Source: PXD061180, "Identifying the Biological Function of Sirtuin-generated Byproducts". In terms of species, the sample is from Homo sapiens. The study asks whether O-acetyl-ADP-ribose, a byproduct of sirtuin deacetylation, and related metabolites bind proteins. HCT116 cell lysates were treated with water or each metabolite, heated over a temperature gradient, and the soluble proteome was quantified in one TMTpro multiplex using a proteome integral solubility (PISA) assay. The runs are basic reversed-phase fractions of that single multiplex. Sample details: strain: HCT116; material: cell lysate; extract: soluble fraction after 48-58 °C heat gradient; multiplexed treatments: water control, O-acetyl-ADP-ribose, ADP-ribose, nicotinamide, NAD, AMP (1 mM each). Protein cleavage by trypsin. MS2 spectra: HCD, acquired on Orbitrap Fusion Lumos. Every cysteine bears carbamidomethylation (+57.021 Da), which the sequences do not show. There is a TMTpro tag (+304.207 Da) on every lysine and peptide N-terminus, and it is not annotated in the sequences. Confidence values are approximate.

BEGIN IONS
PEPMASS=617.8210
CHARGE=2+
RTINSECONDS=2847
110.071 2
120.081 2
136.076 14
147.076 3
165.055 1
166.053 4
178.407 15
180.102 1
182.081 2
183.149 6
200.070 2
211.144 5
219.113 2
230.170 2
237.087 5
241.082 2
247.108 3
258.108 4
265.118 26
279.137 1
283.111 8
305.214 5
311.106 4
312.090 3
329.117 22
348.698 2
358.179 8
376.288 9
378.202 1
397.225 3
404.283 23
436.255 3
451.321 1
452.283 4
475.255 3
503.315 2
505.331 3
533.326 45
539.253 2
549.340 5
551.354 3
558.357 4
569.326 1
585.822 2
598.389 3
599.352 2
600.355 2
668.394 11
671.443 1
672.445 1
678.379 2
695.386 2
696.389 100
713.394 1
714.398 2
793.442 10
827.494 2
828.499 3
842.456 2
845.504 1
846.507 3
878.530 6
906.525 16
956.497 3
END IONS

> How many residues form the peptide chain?
Length: 7 residues.

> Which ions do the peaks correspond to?
182.08: y1 +Y
329.12: y2 +M[Oxidation]
539.25: y4 +PI
404.28: b1 +V
533.33: b2 +E
696.39: b3 +Y
793.44: b4 +P
906.53: b5 +I
265.12: y2-CH4SO
311.11: y2-H2O
378.20: y3-CH4SO
475.26: y4-CH4SO
678.38: b3-H2O
376.29: a1
505.33: a2
668.39: a3
878.53: a5
585.82: prec-CH4SO²⁺
183.15: internal PI-CO
211.14: internal PI
358.18: internal PIM[Oxidation]
136.08: Y immonium
305.21: cleaved tag

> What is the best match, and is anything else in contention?
VEYPIM[Oxidation]Y 99%